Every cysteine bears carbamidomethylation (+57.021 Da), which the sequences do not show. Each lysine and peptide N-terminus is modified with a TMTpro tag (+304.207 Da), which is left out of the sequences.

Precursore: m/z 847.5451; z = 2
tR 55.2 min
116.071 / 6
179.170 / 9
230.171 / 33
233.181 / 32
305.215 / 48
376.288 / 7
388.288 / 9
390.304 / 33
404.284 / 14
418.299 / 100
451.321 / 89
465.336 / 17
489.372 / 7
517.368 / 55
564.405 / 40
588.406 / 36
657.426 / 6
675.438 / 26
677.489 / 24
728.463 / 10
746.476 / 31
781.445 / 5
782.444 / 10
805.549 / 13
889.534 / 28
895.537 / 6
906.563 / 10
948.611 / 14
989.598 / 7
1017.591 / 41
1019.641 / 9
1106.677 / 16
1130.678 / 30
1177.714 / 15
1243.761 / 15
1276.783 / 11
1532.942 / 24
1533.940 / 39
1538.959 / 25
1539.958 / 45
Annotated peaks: 451.321 y1, 564.405 y2, 677.489 y3, 805.549 y4, 948.611 y5, 1019.641 y6, 1106.677 y7, 1177.714 y8, 1276.783 y9, 418.299 b1, 517.368 b2, 588.406 b3, 675.438 b4, 746.476 b5, 889.534 b6, 1017.591 b7, 1130.678 b8, 1243.761 b9, 657.426 b4-H2O, 728.463 b5-H2O, 390.304 a1, 489.372 a2, 989.598 a7, 305.215 cleaved tag
Candidate peptides:
#1 LVASAE(me)QLLK (90%)
Modified residues: methylation on E6
Molecular formula: C65[13C]14H138N14[15N]4O21
Calculated mass: 1693.0635 Da
Matched intensity: 71%
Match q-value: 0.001
Protein: Dipeptidyl peptidase 3 (DPP3, Q9NY33)
Species: Homo sapiens
Observed mass: 1693.076 Da

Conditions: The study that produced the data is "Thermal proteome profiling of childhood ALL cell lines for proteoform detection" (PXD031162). Organism(s): Homo sapiens. Thermal proteome profiling of 20 childhood B cell precursor acute lymphoblastic leukemia cell lines was used to detect functional proteoform groups from peptide melting curves and to link proteoform thermal stability to drug sensitivity. Each TMTpro 16-plex set combines eight heating temperatures (41–63 °C) of two cell lines and was deeply fractionated by HiRIEF before LC-MS/MS. Sample details: material: cells; health: childhood B cell precursor acute lymphoblastic leukemia; extract: soluble protein after heat treatment; fraction: 56. Proteolysis: trypsin. Acquisition: HCD on Q Exactive HF.